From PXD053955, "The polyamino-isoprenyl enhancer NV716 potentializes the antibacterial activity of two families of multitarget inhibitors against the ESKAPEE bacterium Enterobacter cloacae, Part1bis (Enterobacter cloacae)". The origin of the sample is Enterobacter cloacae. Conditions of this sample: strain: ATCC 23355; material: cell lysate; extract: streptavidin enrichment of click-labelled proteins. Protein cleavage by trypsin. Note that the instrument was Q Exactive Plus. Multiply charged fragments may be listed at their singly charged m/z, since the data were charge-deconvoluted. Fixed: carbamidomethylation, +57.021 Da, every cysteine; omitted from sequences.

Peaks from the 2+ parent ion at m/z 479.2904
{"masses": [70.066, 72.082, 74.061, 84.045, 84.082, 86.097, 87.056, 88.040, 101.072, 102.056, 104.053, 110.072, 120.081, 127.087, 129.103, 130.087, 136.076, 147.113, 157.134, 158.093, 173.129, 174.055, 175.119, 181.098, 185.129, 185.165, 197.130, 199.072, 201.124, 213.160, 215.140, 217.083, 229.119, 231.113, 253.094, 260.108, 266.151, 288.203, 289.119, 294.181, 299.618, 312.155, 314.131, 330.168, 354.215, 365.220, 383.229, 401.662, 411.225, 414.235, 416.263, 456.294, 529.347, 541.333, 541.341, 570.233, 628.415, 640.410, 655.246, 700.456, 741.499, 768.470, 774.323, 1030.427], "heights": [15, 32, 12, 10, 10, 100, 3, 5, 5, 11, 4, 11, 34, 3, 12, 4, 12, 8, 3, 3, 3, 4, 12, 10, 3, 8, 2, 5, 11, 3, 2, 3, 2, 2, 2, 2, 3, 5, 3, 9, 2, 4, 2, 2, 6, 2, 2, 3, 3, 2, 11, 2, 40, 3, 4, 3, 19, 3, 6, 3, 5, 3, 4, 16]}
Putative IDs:
1. ESLVLQLR, 99%
Modified residues: none; Elemental formula: C42H76N12O13; Calculated mass: 956.5655 Da; Explained intensity: 54%; Bond coverage: 6 of 7; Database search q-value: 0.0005; Neutral mass: 956.566 Da
Peak labels:
| m/z | ion |
|---|---|
| 72.082 | imm. V |
| 84.045 | imm. E-H2O |
| 86.097 | imm. L/I |
| 101.072 | imm. Q |
| 102.056 | a1 |
| 158.093 | y1-NH3 |
| 173.129 | int SL-CO |
| 175.119 | y1 |
| 185.165 | int LV-CO |
| 199.072 | b2-H2O |
| 201.124 | int SL |
| 213.160 | int LV |
| 217.083 | b2 |
| 288.203 | y2 |
| 312.155 | b3-H2O |
| 330.168 | b3 |
| 411.225 | b4-H2O |
| 416.263 | y3 |
| 529.347 | y4 |
| 628.415 | y5 |
| 741.499 | y6 |